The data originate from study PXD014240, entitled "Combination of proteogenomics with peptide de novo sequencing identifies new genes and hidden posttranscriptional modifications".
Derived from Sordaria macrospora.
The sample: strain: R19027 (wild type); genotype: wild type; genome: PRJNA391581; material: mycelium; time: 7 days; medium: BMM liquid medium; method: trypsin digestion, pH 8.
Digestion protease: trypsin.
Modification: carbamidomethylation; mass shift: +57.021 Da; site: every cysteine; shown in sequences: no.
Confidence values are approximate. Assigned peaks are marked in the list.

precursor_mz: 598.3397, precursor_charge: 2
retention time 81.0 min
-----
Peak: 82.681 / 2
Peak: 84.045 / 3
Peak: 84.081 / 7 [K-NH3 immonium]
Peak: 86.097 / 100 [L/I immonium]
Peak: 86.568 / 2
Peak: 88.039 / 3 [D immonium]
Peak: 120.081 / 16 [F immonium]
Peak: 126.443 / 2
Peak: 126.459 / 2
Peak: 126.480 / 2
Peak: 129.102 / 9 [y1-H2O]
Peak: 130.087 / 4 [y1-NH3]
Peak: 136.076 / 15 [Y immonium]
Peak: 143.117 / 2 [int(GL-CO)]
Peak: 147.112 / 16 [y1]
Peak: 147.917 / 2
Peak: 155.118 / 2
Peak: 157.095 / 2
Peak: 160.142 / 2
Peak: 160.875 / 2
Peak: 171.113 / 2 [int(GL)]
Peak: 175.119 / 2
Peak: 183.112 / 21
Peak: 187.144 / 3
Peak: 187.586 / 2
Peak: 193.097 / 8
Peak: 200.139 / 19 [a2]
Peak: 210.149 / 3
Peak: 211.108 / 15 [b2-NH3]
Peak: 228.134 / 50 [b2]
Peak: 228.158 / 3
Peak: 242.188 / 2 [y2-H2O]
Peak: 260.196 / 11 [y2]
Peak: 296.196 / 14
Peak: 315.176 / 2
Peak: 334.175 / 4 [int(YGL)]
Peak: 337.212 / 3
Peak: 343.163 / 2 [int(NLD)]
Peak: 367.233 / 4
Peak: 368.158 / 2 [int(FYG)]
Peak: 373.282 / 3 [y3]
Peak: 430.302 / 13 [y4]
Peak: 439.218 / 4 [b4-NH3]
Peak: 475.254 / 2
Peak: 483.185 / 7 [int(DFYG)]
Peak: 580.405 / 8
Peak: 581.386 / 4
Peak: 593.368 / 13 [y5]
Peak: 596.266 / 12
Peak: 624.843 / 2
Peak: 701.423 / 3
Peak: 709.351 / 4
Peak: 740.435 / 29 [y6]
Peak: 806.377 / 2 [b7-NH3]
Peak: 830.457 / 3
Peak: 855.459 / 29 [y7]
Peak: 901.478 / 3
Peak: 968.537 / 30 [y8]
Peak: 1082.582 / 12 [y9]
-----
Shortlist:
1) LNLDFYGLIK (99%)
PTMs: none | Mass error: -0.0 ppm | Neutral mass: 1194.665 Da | Residues the ladder does not order: none